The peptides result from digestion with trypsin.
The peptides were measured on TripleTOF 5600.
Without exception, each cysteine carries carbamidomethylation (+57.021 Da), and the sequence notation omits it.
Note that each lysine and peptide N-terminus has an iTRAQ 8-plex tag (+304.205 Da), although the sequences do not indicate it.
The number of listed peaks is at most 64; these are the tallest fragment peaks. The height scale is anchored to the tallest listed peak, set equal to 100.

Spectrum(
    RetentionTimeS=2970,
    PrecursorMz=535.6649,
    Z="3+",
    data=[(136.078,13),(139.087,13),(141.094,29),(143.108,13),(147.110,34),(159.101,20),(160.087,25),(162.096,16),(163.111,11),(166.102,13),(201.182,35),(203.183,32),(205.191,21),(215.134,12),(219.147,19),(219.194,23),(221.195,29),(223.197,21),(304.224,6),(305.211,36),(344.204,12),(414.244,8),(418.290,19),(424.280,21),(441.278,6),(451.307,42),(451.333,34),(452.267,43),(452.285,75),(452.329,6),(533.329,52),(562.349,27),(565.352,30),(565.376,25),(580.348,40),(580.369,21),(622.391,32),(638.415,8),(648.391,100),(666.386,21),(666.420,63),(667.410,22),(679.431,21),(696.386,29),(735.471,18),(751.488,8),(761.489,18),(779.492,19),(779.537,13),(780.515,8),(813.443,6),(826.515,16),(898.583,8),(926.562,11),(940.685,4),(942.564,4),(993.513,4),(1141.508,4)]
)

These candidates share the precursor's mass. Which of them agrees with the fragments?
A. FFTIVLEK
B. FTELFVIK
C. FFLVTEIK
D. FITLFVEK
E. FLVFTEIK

FITLFVEK (D).

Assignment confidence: almost certain
Interpreted peaks: 580.369 y2, 679.431 y3, 826.515 y4, 452.285 b1, 565.376 b2, 666.420 b3, 779.492 b4, 926.562 b5, 562.349 y2-18, 648.391 b3-18, 761.489 b4-18, 424.280 a1, 638.415 a3, 898.583 a5